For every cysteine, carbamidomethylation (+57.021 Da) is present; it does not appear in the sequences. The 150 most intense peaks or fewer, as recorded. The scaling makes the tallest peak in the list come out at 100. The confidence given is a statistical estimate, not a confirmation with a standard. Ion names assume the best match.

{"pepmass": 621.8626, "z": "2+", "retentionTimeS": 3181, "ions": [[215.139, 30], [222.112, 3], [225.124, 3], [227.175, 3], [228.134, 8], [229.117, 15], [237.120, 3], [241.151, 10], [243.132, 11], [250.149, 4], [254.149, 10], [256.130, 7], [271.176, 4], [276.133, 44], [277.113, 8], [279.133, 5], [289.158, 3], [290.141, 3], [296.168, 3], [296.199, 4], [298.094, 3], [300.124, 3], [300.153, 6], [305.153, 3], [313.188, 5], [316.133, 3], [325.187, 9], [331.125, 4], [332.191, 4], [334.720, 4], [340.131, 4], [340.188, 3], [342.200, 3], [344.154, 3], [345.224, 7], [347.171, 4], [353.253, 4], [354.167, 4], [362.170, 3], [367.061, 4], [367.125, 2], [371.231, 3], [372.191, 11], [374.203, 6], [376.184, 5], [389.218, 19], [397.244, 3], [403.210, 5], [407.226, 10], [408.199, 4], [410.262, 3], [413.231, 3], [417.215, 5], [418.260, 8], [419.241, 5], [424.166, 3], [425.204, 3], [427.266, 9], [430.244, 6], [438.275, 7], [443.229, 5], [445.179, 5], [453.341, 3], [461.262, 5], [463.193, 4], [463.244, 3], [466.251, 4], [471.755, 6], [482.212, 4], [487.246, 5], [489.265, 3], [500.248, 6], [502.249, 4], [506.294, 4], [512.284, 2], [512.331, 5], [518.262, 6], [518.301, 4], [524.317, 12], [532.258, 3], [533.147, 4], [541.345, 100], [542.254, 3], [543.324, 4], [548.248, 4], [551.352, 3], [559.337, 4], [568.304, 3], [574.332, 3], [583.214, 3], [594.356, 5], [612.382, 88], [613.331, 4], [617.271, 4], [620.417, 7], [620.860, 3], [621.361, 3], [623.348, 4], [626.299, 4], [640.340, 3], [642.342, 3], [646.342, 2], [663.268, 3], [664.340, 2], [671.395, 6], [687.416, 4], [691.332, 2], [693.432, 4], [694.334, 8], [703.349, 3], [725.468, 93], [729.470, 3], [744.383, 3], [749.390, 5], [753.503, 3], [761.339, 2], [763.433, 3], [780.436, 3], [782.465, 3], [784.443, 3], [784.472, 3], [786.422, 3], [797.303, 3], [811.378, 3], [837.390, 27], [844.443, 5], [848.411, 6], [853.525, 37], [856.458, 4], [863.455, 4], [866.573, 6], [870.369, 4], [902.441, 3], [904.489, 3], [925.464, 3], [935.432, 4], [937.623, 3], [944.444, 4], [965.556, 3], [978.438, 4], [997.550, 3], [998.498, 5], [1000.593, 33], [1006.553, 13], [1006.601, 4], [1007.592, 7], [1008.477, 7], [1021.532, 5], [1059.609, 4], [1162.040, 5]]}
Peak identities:
y_3 345.224
y_5 541.345
y_5^2 271.176
y_6 612.382
y_7 725.468
y_8 853.525
y_8^2 427.266
y_9 1000.593
b_2 243.132
b_4 518.262
y_5-NH3 524.317
b_2-H2O 225.124
b_3-H2O 372.191
b_4-H2O 500.248
b_5-H2O 613.331
a_2 215.139
int(PVG) 254.149
int(FQ) 276.133
int(QLA) 313.188
int(APVG) 325.187
int(IFQ) 389.218
Putative peptide: EIFQLAPVGIR
Confidence: 99%
Calculated monoisotopic mass: 1241.7132 Da | Bonds covered: 6 of 10 | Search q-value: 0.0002 | Residues whose order the peaks leave open: E1-I2, P7-V8, G9-R11

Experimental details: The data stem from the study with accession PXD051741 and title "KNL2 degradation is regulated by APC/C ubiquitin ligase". The sample was taken from Arabidopsis thaliana. Proteins were digested with trypsin. Measured on maXis.